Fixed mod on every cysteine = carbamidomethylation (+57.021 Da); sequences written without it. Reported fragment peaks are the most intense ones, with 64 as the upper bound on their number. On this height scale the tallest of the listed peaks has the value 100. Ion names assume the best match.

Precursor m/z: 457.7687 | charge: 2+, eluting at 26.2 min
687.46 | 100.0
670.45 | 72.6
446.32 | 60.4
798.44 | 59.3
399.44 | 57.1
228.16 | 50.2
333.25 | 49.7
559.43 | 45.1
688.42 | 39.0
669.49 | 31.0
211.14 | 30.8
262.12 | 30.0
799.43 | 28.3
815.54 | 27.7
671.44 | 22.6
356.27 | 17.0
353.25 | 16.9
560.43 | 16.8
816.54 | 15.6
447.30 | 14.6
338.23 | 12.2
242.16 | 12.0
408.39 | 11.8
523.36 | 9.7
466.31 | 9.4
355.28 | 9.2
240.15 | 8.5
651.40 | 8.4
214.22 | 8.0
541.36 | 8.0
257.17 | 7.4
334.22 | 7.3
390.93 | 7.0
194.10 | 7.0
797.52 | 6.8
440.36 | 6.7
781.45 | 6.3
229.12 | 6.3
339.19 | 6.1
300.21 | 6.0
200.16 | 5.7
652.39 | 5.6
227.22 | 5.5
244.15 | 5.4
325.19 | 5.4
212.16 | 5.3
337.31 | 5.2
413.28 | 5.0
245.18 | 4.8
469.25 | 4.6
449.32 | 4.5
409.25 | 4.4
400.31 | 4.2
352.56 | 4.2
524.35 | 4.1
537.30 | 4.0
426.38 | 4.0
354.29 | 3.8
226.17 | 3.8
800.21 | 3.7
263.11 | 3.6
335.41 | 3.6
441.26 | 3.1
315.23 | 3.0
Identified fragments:
262.12,y2
333.25,y3
446.32,y4
559.43,y5
687.46,y6
815.54,y7
408.39,y7 2+
228.16,b2
356.27,b3
469.25,b4
244.15,y2-H2O
315.23,y3-H2O
541.36,y5-H2O
670.45,y6-NH3
797.52,y7-H2O
211.14,b2-NH3
338.23,b3-H2O
200.16,a2
447.30,y4 isotope
560.43,y5 isotope
671.44,y6-NH3 isotope
688.42,y6 isotope
816.54,y7 isotope
Top candidate: VQQILADK (firm)
Mods: none; Theoretical neutral mass: 913.5233 Da; Mass error: -0.5 ppm; Precursor neutral mass: 913.523 Da

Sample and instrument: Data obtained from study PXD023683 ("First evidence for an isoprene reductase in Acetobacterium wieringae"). The sample: organism: enrichment culture (Acetobacterium wieringae and Comamonas sp.); material: cells; medium: H2/bicarbonate minimal medium; treatment: isoprene; time: 10 days. Proteolysis was carried out with trypsin. Mass spectrometer: Orbitrap Fusion Lumos. Fragmentation method: HCD. The fragment scans are low resolution (about ±0.5 m/z).